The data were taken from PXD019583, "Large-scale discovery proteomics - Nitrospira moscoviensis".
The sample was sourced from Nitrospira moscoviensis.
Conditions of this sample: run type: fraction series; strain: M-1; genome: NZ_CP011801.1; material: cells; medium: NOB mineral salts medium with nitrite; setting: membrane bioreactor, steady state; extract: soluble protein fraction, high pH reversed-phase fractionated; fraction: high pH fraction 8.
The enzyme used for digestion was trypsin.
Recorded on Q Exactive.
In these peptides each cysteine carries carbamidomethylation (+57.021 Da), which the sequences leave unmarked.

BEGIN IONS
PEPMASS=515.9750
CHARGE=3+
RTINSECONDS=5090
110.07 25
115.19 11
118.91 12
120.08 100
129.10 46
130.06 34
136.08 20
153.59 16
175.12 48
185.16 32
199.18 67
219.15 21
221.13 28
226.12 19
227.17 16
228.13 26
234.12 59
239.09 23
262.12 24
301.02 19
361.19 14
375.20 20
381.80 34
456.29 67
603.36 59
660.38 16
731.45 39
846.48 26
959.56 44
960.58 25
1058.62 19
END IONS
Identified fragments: 175.12 = y1 +R | 456.29 = y4 +PLA | 603.36 = y5 +F | 731.45 = y6 +K | 846.48 = y7 +D | 959.56 = y8 +L | 1058.62 = y9 +V | 660.38 = y11^2 +NF | 227.17 = b2 +IL | 199.18 = a2 | 228.13 = internal LN | 234.12 = internal NF-28 | 262.12 = internal NF | 361.19 = internal NFV | 375.20 = internal LNF | 120.08 = imm F
Leading candidate: ILNFVLDKFPLAR, 99%
Mods: none
Precursor mass error: -3.0 ppm
Explained intensity: 64%
Cleavages seen: 8 of 12
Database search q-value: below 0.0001
Protein: Carrier domain-containing protein (NITMOv2_3387, A0A0K2GFZ8)
Location: 8-20
Species: Nitrospira moscoviensis
Precursor neutral mass: 1544.903 Da
Order not fixed by the main ion series: N3-F4, P10-A12